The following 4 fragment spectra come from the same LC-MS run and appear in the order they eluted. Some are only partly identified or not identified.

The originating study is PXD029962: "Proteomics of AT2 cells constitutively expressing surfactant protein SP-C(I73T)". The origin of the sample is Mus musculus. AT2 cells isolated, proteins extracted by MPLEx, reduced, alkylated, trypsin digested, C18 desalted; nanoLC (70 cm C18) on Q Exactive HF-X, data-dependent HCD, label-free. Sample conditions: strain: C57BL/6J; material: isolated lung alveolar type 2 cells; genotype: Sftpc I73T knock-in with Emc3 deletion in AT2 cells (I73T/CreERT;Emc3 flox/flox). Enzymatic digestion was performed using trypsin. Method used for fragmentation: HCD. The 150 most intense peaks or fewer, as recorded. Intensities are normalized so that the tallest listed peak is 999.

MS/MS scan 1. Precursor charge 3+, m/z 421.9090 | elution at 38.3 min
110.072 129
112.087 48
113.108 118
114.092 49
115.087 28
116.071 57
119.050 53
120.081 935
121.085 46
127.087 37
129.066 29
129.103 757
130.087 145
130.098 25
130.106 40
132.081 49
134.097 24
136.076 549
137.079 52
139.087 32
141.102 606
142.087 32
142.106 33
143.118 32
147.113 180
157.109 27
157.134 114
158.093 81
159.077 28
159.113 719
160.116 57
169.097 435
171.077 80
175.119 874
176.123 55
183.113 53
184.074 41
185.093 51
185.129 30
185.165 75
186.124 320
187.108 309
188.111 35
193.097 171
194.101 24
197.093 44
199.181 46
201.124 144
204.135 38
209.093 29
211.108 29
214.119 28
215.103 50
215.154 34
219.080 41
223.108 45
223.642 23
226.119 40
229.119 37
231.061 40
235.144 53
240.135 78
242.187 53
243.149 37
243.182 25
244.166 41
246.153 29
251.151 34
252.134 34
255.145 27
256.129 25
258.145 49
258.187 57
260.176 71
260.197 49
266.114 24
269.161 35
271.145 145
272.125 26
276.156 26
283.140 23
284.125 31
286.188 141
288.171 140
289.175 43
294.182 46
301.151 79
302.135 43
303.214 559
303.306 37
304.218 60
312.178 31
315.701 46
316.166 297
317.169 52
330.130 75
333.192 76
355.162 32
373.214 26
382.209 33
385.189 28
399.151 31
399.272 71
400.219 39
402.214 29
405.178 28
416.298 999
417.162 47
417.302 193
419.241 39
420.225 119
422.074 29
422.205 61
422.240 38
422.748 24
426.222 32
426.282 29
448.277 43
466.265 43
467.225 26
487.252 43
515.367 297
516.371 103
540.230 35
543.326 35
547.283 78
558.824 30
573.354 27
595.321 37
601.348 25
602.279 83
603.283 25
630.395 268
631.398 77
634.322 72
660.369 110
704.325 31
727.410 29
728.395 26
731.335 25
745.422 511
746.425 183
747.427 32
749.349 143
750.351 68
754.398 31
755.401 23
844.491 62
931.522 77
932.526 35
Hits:
* FK[Carbamidomethyl]SVDDVIKR - 85%
* [Carbamidomethyl]-FKSVDDVIKR - 5%
The fragments leave the site open.
PTMs: carbamidomethylation on K2 | Chemical formula: C56H94N16O17 | Order taken from the database: none
Peak labels, taking the likeliest candidate:
imm. R-NH3	112.087
imm. F	120.081
imm. F 13C	121.085
y1-H2O	157.109
y1-NH3	158.093
int. SV-CO	159.113
int. SV-CO 13C	160.116
int. SV-H2O	169.097
y1	175.119
y1 13C	176.123
int. SV	187.108
int. SV 13C	188.111
int. VD	215.103
int. DD	231.061
int. IK	242.187
y4 2+	258.187
int. SVD-H2O	284.125
y2-NH3	286.188
int. SVD	302.135
y2	303.214
y2 13C	304.218
y5 2+	315.701
b2-NH3	316.166
b2-NH3 13C	317.169
int. VDD	330.130
b2	333.192
y6 2+	373.214
y3-NH3	399.272
b3-H2O	402.214
y3	416.298
int. SVDD	417.162
y3 13C	417.302
b3	420.225
y8 2+	466.265
int. K[Carbamidomethyl]SVD	487.252
y4	515.367
y4 13C	516.371
y9 2+	558.824
y5	630.395
y5 13C	631.398
b5	634.322
y6-H2O	727.410
y6-NH3	728.395
b6-H2O	731.335
y6	745.422
y6 13C	746.425
y6 13C2	747.427
b6	749.349
b6 13C	750.351
y7	844.491
y8	931.522
y8 13C	932.526

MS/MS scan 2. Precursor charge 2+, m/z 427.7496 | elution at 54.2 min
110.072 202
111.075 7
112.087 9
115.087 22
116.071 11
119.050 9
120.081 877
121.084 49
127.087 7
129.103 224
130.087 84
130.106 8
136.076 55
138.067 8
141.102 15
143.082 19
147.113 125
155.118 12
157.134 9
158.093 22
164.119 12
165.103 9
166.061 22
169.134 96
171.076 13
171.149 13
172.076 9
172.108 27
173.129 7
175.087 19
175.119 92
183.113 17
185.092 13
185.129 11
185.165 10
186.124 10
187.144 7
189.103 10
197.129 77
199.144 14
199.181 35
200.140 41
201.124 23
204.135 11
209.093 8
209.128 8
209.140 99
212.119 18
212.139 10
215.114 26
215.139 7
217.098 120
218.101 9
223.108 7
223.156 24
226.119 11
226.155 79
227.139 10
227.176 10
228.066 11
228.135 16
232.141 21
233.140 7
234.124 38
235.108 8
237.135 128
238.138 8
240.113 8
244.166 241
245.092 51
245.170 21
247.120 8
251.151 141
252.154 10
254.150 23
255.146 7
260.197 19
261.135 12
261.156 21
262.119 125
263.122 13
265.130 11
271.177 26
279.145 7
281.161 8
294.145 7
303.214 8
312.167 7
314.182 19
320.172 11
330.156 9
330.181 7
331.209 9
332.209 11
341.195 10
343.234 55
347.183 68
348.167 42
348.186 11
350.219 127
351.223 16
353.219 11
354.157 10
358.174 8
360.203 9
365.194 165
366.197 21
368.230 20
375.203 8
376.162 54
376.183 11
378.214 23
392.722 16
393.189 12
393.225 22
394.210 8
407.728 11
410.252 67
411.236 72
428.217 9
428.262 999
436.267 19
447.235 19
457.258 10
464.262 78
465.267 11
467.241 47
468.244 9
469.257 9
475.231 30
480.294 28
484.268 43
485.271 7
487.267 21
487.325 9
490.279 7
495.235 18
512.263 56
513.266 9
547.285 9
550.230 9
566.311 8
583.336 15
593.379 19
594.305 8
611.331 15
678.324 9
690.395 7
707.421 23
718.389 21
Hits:
* FNIHVPK - 99%
PTMs: none | Chemical formula: C41H63N11O9 | Cleavage: one end was not made by the enzyme | Order taken from the database: none
Peak labels:
imm. H	110.072
imm. H 13C	111.075
imm. F	120.081
imm. F 13C	121.084
y1-H2O	129.103
y1-NH3	130.087
y1-H2O 13C	130.106
y1	147.113
int. VP-CO	169.134
int. VP	197.129
int. NI-CO	200.140
int. HV-CO	209.140
int. IH-CO	223.156
y2-H2O	226.155
y2-NH3	227.139
int. NI	228.135
a2	234.124
int. HV	237.135
int. HV 13C	238.138
y2	244.166
b2-NH3	245.092
y2 13C	245.170
int. IH	251.151
int. IH 13C	252.154
b2	262.119
b2 13C	263.122
y3	343.234
int. IHV	350.219
int. IHV 13C	351.223
b3-NH3	358.174
int. NIH	365.194
int. NIH 13C	366.197
b3	375.203
int. NIHV	464.262
int. NIHV 13C	465.267
y4	480.294
a4	484.268
a4 13C	485.271
b4-NH3	495.235
b4	512.263
b4 13C	513.266
a5	583.336
y5	593.379
b5-NH3	594.305
b5	611.331
y6-NH3	690.395
y6	707.421

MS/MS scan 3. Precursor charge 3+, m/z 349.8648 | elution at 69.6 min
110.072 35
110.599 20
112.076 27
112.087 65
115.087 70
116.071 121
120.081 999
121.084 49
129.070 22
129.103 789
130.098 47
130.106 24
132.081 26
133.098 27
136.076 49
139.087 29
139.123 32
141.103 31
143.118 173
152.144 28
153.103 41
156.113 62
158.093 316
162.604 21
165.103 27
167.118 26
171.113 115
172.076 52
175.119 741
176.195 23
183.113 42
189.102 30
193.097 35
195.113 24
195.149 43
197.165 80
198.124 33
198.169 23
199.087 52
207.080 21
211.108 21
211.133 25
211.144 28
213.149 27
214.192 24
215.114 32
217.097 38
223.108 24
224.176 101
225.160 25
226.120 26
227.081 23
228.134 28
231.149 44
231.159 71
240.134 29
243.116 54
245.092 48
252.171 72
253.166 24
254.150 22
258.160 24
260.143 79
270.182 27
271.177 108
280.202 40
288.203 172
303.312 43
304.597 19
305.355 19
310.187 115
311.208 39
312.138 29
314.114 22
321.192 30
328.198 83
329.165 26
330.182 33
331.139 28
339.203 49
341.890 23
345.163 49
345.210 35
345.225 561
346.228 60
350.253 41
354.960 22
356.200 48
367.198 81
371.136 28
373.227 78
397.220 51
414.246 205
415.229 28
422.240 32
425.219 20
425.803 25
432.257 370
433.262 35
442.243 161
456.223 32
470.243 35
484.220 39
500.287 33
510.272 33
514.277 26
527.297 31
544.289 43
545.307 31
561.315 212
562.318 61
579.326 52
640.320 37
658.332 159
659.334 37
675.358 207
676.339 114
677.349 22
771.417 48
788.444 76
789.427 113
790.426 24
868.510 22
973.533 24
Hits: no reliable match

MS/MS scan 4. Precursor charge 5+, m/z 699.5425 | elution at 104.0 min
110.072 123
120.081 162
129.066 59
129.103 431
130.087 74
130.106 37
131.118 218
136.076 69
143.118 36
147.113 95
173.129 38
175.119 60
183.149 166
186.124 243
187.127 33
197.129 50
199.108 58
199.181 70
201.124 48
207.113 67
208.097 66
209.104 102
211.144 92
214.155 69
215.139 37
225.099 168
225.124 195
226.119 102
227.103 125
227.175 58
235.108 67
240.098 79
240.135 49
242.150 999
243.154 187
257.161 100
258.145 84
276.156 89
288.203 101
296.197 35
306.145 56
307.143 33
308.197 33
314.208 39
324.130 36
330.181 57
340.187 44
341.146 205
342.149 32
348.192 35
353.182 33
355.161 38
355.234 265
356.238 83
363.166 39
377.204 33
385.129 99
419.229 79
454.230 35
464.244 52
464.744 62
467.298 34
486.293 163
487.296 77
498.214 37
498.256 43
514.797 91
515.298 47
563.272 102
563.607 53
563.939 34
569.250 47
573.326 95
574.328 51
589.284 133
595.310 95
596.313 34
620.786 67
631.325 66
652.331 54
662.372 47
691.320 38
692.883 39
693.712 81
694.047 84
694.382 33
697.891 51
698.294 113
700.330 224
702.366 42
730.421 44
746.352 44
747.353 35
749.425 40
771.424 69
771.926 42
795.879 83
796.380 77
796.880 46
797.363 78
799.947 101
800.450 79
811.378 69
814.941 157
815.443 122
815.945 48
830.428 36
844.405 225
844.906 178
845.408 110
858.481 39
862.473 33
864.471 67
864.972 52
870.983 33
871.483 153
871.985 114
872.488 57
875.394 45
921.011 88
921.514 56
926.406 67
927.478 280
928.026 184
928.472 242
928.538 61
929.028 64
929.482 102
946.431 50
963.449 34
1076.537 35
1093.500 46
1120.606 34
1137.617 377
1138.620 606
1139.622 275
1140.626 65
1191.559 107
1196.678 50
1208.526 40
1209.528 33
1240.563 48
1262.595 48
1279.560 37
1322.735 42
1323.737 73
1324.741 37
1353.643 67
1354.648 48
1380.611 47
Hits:
* SHC[Carbamidomethyl]IAEVEKDAIPENLPPLTADFAEDKD[Dehydrated]VC[Carbamidomethyl]K - 75%
* SHC[Carbamidomethyl]IAEVEKDAIPENLPPLTADFAED[Dehydrated]KDVC[Carbamidomethyl]K - 10%
The fragments leave the site open.
Peak labels, taking the likeliest candidate:
imm. H	110.072
imm. F	120.081
y1-H2O	129.103
y1-NH3	130.087
y1-H2O 13C	130.106
y1	147.113
b2	225.099
y2	307.143
b3	385.129
b4	498.214
y15 3+	563.272
y15 3+ 13C	563.607
y15 3+ 13C2	563.939
b5	569.250
b11 2+	620.786
y5	631.325
y6	746.352
y6 13C	747.353
y14 2+	795.879
y14 2+ 13C	796.380
y14 2+ 13C2	796.880
b7	797.363
y15 2+	844.405
y15 2+ 13C	844.906
y15 2+ 13C2	845.408
y7	875.394
b8	926.406
y8	946.431
y9	1093.500
y10	1208.526
y10 13C	1209.528
b11	1240.563
y11	1279.560
b12	1353.643
b12 13C	1354.648
y12	1380.611